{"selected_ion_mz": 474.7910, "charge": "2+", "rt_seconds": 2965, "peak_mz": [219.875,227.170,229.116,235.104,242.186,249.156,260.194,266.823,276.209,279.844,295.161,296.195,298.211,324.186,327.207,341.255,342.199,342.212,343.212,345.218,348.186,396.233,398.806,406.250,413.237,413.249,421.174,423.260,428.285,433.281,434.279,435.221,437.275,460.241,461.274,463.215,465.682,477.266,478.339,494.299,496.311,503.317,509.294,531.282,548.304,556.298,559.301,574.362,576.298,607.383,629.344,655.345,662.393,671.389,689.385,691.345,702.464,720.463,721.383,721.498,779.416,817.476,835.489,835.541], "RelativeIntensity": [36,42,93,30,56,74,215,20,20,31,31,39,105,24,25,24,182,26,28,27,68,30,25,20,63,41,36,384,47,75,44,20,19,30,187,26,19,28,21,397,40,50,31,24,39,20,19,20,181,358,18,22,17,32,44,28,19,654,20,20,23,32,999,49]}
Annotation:
m/z 229.116: b2
m/z 242.186: y2-H2O
m/z 260.194: y2
m/z 298.211: LIA internal
m/z 324.186: b3-H2O
m/z 342.199: b3
m/z 413.237: DLIA internal
m/z 423.260: y3
m/z 437.275: b4-H2O
m/z 461.274: LIAY internal
m/z 477.266: y4-NH3
m/z 494.299: y4
m/z 607.383: y5
m/z 671.389: b6-H2O
m/z 689.385: b6
m/z 720.463: y6
m/z 817.476: y7-H2O
m/z 835.489: y7
Suggested sequence: IDLIAYLK (99%)
Chemical formula: C46H77N9O12; Theoretical neutral mass: 947.5692 Da; Precursor error: -1.8 ppm; Bond coverage: 6 of 7; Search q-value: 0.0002; Organism: Caulobacter vibrioides; Measured neutral mass: 947.567 Da; Order not shown by the fragments: L7-K8

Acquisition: The sample originates from Caulobacter vibrioides NA1000. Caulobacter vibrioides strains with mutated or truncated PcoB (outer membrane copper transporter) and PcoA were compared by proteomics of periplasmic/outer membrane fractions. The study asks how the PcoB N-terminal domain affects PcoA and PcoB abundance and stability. The digest was prepared with trypsin. Analysis was carried out on timsTOF Pro.